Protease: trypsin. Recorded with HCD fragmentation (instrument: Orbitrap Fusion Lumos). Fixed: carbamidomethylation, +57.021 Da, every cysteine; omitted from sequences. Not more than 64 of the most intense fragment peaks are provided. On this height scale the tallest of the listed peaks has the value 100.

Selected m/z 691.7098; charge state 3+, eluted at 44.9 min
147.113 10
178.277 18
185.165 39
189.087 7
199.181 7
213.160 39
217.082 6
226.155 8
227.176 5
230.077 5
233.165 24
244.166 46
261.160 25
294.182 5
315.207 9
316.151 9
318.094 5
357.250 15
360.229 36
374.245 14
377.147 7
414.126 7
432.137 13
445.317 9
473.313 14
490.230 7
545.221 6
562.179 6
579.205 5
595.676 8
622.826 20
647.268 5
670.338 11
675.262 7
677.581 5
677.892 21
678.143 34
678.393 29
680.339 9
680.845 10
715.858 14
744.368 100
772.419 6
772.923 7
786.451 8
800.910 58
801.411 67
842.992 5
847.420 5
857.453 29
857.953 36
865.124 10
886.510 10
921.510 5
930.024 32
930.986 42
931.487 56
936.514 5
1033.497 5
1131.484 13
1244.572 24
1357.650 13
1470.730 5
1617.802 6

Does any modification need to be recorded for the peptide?
The answer is no.

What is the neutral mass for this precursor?
Result 2072.108 Da; calc: (m/z − 1.00728) × 3.

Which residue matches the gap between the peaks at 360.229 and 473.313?
A residue mass of 113.084, that of leucine or isoleucine (L/I), matches the observed gap of 113.084.

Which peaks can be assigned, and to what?
147.11,y1 +K
244.17,y2 +P
357.25,y3 +L
622.83,y11++
680.34,y12++ +D
715.86,y13++ +A
744.37,y14++ +G
800.91,y15++ +L
857.45,y16++ +L
930.99,y17++ +F
213.16,b2 +VL
360.23,b3 +F
473.31,b4 +L
886.51,b9
226.16,y2-H2O
185.17,a2
445.32,a4
199.18,internal LL-CO
227.18,internal LL
230.08,internal DGG
233.17,internal LF-CO
261.16,internal LF
374.25,internal LFL
680.85,y12++ 13C
801.41,y15++ 13C
857.95,y16++ 13C
931.49,y17++ 13C

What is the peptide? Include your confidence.
1. VLFLLGADGGCITRQDLPK [99%]

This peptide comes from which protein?
NADH-ubiquinone oxidoreductase 75 kDa subunit, mitochondrial (NDUFS1, P28331, Homo sapiens), residues 544 to 562.

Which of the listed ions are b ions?
b2, b3, b4 and b9.